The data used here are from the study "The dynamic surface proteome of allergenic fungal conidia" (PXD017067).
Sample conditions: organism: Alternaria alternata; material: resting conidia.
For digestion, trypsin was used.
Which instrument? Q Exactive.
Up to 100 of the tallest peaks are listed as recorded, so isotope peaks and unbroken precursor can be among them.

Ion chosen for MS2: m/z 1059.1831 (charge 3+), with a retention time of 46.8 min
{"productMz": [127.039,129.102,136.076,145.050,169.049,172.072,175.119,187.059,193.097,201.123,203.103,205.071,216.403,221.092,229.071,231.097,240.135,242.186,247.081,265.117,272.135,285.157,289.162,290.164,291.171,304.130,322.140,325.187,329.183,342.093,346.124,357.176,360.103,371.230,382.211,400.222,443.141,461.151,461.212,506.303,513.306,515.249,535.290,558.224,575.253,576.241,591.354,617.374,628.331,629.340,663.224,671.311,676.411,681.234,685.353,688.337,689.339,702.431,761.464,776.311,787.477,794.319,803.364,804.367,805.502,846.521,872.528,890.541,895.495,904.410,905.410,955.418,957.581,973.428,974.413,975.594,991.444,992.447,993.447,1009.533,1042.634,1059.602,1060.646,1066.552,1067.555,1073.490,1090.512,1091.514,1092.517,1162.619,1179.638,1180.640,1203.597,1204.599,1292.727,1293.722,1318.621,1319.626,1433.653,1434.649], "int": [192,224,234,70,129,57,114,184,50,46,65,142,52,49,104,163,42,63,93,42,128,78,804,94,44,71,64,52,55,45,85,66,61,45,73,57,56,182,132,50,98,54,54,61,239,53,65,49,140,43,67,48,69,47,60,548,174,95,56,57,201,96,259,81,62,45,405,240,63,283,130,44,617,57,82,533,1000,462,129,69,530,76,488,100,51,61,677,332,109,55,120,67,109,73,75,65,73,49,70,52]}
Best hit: IKEAADGPLNGILGYTEDDIVSTDLNGDNR [secure, 99%]
PTMs: none; Chemical formula: C134H215N37O52; Calculated mass: 3174.5317 Da; Intensity explained: 62%; Backbone bonds with an ion: 22 of 29; Neutral mass: 3174.527 Da
Interpreted peaks: 175.119 = y1 | 289.162 = y2 | 461.212 = y4 | 575.253 = y5 | 688.337 = y6 | 803.364 = y7 | 904.410 = y8 | 991.444 = y9 | 1090.512 = y10 | 1203.597 = y11 | 1318.621 = y12 | 1433.653 = y13 | 242.186 = b2 | 371.230 = b3 | 513.306 = b5 | 628.331 = b6 | 685.353 = b7 | 895.495 = b9 | 1009.533 = b10 | 1066.552 = b11 | 1179.638 = b12 | 1292.727 = b13 | 272.135 = y2-17 | 558.224 = y5-17 | 671.311 = y6-17 | 973.428 = y9-18 | 974.413 = y9-17 | 1073.490 = y10-17 | 1162.619 = b12-17 | 172.072 = int(NG) | 193.097 = int(GY-28) | 203.103 = int(TE-28) | 221.092 = int(GY) | 231.097 = int(TE) | 265.117 = int(YT) | 285.157 = int(LNG) | 304.130 = int(GYT-18) | 322.140 = int(GYT) | 325.187 = int(PLN) | 329.183 = int(KEA) | 342.093 = int(EDD-18) | 346.124 = int(TED) | 360.103 = int(EDD) | 382.211 = int(GPLN) | 400.222 = int(KEAA) | 461.151 = int(TEDD) | 136.076 = Imm-Y | 290.164 = y2 isotope | 291.171 = y2 2nd isotope | 629.340 = b6 isotope | 689.339 = y6 isotope | 804.367 = y7 isotope | 905.410 = y8 isotope | 992.447 = y9 isotope | 993.447 = y9 2nd isotope | 1067.555 = b11 isotope | 1091.514 = y10 isotope | 1092.517 = y10 2nd isotope | 1180.640 = b12 isotope | 1204.599 = y11 isotope | 1293.722 = b13 isotope | 1319.626 = y12 isotope | 1434.649 = y13 isotope